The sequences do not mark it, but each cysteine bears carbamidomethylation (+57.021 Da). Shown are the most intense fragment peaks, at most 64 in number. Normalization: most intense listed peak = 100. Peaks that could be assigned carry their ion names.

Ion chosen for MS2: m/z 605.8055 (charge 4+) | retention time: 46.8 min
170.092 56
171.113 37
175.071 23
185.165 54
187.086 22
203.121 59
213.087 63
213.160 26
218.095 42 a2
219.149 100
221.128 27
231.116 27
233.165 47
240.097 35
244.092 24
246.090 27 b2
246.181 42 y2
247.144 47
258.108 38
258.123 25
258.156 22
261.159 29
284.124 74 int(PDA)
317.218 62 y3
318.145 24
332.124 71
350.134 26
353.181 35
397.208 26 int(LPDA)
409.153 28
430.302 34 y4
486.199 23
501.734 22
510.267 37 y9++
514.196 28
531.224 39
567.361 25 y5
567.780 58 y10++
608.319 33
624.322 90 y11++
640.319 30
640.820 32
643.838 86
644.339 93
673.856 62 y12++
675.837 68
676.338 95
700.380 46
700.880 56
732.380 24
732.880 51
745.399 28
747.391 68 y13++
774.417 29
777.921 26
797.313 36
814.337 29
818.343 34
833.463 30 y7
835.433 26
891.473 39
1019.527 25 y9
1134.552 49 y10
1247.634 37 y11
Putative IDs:
1) NMNGLPDALFVIDADHEHIAVK at M+1 | 0.90
Modifications: none

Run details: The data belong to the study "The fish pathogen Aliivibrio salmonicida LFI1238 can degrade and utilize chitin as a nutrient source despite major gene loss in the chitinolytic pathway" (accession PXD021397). The sample is from Aliivibrio salmonicida LFI1238. Experimental condition: strain: LFI1238; medium: minimal medium with 1% beta-chitin as sole carbon source; time: mid-exponential phase. Cleaved with trypsin. Fragment spectra were generated by HCD and measured on Q Exactive.